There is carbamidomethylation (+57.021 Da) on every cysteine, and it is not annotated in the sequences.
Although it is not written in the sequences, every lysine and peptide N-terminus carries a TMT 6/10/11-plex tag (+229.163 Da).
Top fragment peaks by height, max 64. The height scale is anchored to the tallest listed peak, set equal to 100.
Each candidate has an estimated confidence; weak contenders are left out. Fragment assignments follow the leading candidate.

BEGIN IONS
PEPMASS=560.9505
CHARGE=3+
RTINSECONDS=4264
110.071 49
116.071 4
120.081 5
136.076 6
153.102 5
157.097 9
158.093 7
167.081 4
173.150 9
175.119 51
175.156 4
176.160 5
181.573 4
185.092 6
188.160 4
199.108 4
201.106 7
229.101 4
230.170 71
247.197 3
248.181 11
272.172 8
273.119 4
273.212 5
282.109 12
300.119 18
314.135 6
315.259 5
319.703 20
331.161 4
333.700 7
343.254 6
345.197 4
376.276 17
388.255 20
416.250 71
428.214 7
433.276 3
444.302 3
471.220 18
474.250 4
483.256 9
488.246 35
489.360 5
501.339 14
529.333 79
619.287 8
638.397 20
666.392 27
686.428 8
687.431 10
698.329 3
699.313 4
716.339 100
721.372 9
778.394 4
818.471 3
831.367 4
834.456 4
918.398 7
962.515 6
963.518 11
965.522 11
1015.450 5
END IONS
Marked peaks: [(110.07, "imm. H"), (157.10, "internal-PS-CO"), (158.09, "y1-NH3"), (167.08, "internal-PS-H2O"), (175.12, "y1"), (185.09, "internal-PS"), (199.11, "internal-PT"), (201.11, "internal-PM-CO"), (229.10, "internal-PM"), (230.17, "tag ion"), (273.12, "y2-NH3"), (282.11, "internal-PSD-H2O"), (300.12, "internal-PSD"), (314.14, "internal-PTD"), (333.70, "b3²⁺"), (388.26, "a1"), (416.25, "b1"), (471.22, "y4-NH3"), (474.25, "b6-H2O²⁺"), (483.26, "b6²⁺"), (488.25, "y4"), (501.34, "a2"), (529.33, "b2"), (619.29, "y5"), (638.40, "a3"), (666.39, "b3"), (698.33, "y6-H2O"), (699.31, "y6-NH3"), (716.34, "y6"), (831.37, "y7"), (918.40, "y8"), (1015.45, "y9")]
Interpretation: WLHPSDPMPTDR (confidence 99%)
Modifications: only the fixed ones
Explained intensity: 76%
Bonds covered: 9 of 11
Precursor neutral mass: 1679.830 Da

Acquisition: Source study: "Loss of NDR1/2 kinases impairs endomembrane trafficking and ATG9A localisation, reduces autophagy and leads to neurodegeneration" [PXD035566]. Sampled organism(s): Mus musculus. Proteolysis: trypsin. Fragmentation by HCD; spectra measured on Orbitrap Eclipse.